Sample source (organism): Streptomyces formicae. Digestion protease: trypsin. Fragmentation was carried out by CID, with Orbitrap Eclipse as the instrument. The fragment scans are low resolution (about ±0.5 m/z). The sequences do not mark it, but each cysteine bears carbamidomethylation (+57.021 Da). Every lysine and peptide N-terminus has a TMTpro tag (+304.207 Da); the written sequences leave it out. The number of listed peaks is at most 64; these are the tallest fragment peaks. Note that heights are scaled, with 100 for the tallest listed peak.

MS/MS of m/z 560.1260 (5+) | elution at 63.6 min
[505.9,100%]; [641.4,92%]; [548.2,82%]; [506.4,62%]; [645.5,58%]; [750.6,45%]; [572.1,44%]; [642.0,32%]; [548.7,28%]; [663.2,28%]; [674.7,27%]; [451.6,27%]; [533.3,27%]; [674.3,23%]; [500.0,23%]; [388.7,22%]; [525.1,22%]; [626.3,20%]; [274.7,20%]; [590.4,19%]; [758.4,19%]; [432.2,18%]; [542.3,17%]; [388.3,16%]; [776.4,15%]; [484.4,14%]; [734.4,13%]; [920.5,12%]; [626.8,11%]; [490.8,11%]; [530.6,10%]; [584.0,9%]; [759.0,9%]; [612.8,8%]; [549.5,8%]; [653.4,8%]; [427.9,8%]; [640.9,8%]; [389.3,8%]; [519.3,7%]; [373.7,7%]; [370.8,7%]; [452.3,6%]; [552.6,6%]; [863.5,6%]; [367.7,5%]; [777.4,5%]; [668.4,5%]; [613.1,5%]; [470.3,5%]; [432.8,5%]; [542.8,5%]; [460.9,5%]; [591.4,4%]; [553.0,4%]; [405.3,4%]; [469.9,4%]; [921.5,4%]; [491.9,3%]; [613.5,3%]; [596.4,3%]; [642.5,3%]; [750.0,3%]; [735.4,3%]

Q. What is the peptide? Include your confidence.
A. VDAWSGYKGEDKPK, high, 99%

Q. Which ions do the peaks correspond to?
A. y2++ 274.7, b2 519.3, b7-H2O++ 533.3, b7++ 542.3, y2 548.2, y7+++ 572.1, b3 590.4, b3 isotope 591.4, y6++ 641.4, y9+++ 645.5, y10+++ 674.7, b12+++ 750.6, b8++ or b4-H2O 758.4, b4 776.4, b4 isotope 777.4, b5 863.5, b6 920.5, b6 isotope 921.5

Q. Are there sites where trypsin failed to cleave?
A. It contains 1, located after K8.

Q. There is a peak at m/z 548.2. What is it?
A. The ion y2 accounts for m/z 548.2: the last 2 residues (PK), charge 1+.

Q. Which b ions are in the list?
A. b2, b3, b4, b5, b6, b7 and b12.